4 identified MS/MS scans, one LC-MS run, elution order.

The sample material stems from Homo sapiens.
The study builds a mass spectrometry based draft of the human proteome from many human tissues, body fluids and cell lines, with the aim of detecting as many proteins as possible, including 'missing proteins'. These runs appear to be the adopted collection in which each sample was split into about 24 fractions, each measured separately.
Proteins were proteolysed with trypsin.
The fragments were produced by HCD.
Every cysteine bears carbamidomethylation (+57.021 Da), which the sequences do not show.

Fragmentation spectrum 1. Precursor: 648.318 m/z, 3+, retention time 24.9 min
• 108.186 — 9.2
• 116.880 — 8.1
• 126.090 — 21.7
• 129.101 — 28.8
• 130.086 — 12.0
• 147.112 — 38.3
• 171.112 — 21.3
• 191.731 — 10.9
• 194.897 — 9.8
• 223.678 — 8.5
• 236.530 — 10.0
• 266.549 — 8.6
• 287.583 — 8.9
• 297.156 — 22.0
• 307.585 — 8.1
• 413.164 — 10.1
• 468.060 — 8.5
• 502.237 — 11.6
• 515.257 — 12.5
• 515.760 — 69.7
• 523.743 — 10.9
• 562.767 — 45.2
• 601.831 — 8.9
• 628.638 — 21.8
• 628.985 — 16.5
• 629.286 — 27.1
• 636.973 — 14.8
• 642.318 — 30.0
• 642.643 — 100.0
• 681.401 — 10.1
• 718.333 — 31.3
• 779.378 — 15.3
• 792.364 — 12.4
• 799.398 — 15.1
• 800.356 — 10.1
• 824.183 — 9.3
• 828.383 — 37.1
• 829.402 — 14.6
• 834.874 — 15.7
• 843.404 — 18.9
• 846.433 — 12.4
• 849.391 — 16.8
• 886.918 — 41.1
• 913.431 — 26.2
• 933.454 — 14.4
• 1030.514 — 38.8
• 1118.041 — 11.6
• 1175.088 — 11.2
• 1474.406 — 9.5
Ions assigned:
| m/z | ion |
|---|---|
| 147.11 | y1 |
| 718.33 | y6 |
| 846.43 | y7 |
| 933.45 | y8 |
| 1030.51 | y9 |
| 515.76 | y9^2 |
| 779.38 | y14^2 |
| 843.40 | y15^2 |
| 886.92 | y16^2 |
| 171.11 | b1 |
| 629.29 | b5 |
| 799.40 | b7 |
| 913.43 | b8 |
| 792.36 | b14^2 |
| 849.39 | b15^2 |
| 129.10 | y1-H2O |
| 130.09 | y1-NH3 |
| 829.40 | y7-NH3 |
| 642.32 | parent-H2O^3 |
| 642.64 | parent-NH3^3 |
Best hit: [+42.0106]-KSQENLGNPSKNEDNVK
Confidence: 0.99
Intensity explained: 59%
From protein: Protein FAM234A (FAM234A, Q9H0X4)
Neutral mass: 1941.932 Da

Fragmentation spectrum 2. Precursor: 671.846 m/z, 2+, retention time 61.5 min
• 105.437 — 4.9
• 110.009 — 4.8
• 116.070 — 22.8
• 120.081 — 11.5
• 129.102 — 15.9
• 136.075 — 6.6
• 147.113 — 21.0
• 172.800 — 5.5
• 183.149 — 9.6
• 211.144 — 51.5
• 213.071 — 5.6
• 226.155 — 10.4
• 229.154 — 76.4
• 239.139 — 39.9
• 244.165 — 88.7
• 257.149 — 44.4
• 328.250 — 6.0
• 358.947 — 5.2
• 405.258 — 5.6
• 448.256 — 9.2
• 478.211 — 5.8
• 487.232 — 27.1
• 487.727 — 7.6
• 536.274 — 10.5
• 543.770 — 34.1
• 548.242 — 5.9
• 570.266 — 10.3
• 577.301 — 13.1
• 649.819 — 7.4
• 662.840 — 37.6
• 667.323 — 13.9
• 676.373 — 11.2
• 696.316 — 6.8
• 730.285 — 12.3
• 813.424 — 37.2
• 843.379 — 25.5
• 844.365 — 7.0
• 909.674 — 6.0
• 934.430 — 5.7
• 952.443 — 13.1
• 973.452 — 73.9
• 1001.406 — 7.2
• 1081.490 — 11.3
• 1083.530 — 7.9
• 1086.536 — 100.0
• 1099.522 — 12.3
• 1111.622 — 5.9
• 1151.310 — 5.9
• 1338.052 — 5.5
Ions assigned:
| m/z | ion |
|---|---|
| 147.11 | y1 |
| 244.17 | y2 |
| 448.26 | y4 |
| 577.30 | y5 |
| 676.37 | y6 |
| 813.42 | y7 |
| 973.45 | y8 |
| 487.23 | y8^2 |
| 1086.54 | y9 |
| 543.77 | y9^2 |
| 257.15 | b2 |
| 667.32 | b5 |
| 952.44 | b8 |
| 1099.52 | b9 |
| 129.10 | y1-H2O |
| 226.16 | y2-H2O |
| 239.14 | b2-H2O |
| 116.07 | a1 |
| 229.15 | a2 |
| 662.84 | parent-H2O^2 |
| 120.08 | immonium F |
Best hit: [+42.0106]-TIICHVEGFPK
Confidence: 0.99
Intensity explained: 73%
From protein: CD166 antigen (ALCAM, Q13740)
Neutral mass: 1341.677 Da

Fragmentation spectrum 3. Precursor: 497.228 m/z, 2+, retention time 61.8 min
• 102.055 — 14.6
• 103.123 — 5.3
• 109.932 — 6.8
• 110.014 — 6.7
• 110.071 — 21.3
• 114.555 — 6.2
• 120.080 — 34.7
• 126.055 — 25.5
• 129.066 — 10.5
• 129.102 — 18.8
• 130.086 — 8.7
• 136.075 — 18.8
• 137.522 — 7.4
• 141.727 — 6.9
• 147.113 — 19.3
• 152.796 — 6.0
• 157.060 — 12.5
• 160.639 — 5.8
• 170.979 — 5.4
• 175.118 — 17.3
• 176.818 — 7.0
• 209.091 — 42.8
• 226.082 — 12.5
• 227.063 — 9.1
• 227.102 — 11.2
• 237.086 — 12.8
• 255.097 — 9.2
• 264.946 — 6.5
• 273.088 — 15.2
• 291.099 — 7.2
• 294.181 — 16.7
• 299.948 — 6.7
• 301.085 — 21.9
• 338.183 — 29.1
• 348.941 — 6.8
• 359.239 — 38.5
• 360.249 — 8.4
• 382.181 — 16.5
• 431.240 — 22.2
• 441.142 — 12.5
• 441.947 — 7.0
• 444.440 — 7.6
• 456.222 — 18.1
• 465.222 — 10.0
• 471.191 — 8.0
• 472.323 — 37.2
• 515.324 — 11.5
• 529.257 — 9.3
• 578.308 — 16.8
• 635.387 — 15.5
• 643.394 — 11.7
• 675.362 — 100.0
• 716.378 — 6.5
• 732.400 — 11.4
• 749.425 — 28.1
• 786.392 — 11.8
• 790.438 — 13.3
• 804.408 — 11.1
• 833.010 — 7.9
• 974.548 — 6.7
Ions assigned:
| m/z | ion |
|---|---|
| 147.11 | y1 |
| 294.18 | y2 |
| 431.24 | y3 |
| 578.31 | y4 |
| 675.36 | y5 |
| 338.18 | y5^2 |
| 804.41 | y6 |
| 129.10 | y1-H2O |
| 130.09 | y1-NH3 |
| 786.39 | y6-H2O |
| 255.10 | b2-CH4SO |
| 301.09 | b2-H2O |
| 291.10 | a2 |
| 529.26 | int PFHF |
| 102.06 | immonium E |
| 110.07 | immonium H |
| 120.08 | immonium F |
Best hit: [+42.0106]-M[+15.9949]EPFHFK
Confidence: 0.99
Intensity explained: 40%
From protein: Plasma protease C1 inhibitor (SERPING1, P05155)
Neutral mass: 992.441 Da

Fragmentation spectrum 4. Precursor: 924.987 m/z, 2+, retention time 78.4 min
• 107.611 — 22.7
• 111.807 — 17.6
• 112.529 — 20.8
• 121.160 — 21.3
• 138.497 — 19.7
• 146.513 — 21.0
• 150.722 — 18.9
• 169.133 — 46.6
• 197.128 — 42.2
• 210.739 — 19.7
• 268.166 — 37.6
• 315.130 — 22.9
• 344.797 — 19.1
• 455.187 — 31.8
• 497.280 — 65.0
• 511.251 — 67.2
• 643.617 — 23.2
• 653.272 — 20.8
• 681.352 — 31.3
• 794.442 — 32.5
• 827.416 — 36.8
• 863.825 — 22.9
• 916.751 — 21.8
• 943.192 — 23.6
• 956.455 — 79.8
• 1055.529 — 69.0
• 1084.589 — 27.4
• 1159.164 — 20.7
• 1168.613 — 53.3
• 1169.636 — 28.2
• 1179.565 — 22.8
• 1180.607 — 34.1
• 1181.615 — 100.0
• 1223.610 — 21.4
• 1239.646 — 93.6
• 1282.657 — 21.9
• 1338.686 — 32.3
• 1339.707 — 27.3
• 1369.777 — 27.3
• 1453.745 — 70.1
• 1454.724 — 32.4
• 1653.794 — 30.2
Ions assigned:
| m/z | ion |
|---|---|
| 497.28 | y4 |
| 827.42 | y7 |
| 956.46 | y8 |
| 1055.53 | y9 |
| 1168.61 | y10 |
| 1239.65 | y11 |
| 1453.75 | y13 |
| 197.13 | b2 |
| 268.17 | b3 |
| 511.25 | b5 |
| 681.35 | b7 |
| 794.44 | b8 |
| 169.13 | a2 |
| 315.13 | int AQD |
Best hit: PVAQDVALVECAVPQPR
Confidence: 0.99
Intensity explained: 50%
From protein: Protein FAM234A (FAM234A, Q9H0X4)
Neutral mass: 1847.959 Da